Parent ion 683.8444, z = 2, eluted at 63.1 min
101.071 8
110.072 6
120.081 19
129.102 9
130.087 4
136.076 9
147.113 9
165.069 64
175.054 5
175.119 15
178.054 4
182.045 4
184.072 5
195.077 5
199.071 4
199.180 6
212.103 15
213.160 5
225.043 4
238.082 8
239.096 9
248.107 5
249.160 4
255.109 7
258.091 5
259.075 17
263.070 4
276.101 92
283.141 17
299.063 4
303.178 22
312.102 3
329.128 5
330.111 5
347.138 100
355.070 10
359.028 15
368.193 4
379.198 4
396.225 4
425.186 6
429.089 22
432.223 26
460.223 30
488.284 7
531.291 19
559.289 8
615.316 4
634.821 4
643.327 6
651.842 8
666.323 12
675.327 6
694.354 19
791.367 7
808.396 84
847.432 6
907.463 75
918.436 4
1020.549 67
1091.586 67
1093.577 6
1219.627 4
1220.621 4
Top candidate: M[+15.9949]QALVNYVEQR (confidence 99%)
Modifications: oxidation on M1 | Precursor error: +2.3 ppm | Matched intensity: 71% | Bonds covered: 9 of 10 | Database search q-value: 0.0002 | Source protein: Uncharacterized protein (WBGene00117036, A0A2A6CP70) | Taxon: Pristionchus pacificus | Stretches of unproven order: M1-Q2
Peak identities:
  101.071 imm Q
  136.076 imm Y
  175.119 y1
  212.103 b2-64
  213.160 internal-LV
  248.107 a2
  258.091 b2-18
  259.075 b2-17
  276.101 b2
  283.141 b3-64
  303.178 y2
  329.128 b3-18
  330.111 b3-17
  347.138 b3
  396.225 b4-64
  432.223 y3
  460.223 b4
  531.291 y4
  559.289 b5
  651.842 precursor-64^2
  675.327 precursor-17^2
  694.354 y5
  791.367 y6-17
  808.396 y6
  907.463 y7
  918.436 b8-17
  1020.549 y8
  1091.586 y9

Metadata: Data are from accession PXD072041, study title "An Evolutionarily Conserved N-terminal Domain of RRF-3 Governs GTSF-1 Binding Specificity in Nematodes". Species listed for the study: Caenorhabditis briggsae and Pristionchus pacificus. Conditions of this sample: material: whole animals (gravid adults); genotype: wild type; treatment: IgG control (rabbit IgG); time: adult; extract: immunoprecipitation. Protein digestion was performed with trypsin. Note that the data were acquired on Q Exactive Plus with HCD fragmentation.